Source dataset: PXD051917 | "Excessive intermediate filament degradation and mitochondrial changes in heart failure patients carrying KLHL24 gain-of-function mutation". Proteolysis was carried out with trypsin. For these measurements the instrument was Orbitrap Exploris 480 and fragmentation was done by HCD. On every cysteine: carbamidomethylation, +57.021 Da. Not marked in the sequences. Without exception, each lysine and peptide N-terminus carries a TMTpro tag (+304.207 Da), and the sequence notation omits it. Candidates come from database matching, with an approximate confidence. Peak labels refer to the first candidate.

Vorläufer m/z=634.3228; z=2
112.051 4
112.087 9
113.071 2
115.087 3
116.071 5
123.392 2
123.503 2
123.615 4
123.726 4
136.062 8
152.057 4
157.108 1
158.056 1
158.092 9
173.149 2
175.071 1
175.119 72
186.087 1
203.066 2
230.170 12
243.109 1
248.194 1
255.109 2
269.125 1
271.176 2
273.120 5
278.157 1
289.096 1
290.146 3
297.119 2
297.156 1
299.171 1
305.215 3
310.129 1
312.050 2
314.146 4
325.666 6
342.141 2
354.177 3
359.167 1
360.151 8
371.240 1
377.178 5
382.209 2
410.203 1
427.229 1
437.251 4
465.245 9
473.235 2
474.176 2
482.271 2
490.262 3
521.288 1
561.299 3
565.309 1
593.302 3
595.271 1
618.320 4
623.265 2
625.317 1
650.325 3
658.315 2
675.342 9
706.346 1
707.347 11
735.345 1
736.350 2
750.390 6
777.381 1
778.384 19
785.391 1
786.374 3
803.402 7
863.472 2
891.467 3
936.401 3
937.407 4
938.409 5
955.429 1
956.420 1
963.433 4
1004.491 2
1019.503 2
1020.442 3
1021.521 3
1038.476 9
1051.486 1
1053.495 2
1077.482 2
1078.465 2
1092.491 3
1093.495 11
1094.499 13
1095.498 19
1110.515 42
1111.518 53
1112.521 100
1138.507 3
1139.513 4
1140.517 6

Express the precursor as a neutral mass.
Result 1266.631 Da; calc: (m/z − 1.00728) × 2.

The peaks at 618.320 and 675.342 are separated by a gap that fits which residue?
gap=57.022; residue=glycine (G); residue mass=57.021

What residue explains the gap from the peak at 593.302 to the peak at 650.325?
The observed gap, 57.023, agrees with the residue mass of glycine (G), 57.021.

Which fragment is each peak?
175.119 y1 | 778.384 b5 | 707.347 b4 | 158.092 y1-17 | 675.342 y7 | 112.087 imm R-17 | 465.245 b1 | 360.151 y3-17 | 803.402 y8 | 750.390 a5 | 377.178 y3 | 273.120 y2-17 | 314.146 internal QGGA | 437.251 a1 | 618.320 y6 | 305.215 whole tag | 891.467 b6 | 561.299 y5 | 786.374 y8-17 | 290.146 y2 | 593.302 b2 | 650.325 b3 | 490.262 y4 | 473.235 y4-17 | 863.472 a6 | 658.315 y7-17 | 565.309 a2 | 157.108 y1-18 | 625.317 parent-18^2+ | 186.087 internal GGA | 299.171 internal GGAI | 785.391 y8-18 | 243.109 internal QGG | 359.167 y3-18

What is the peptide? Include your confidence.
CQGGAISDR - 0.99

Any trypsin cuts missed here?
No, none.

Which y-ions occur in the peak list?
y1, y2, y3, y4, y5, y6, y7 and y8.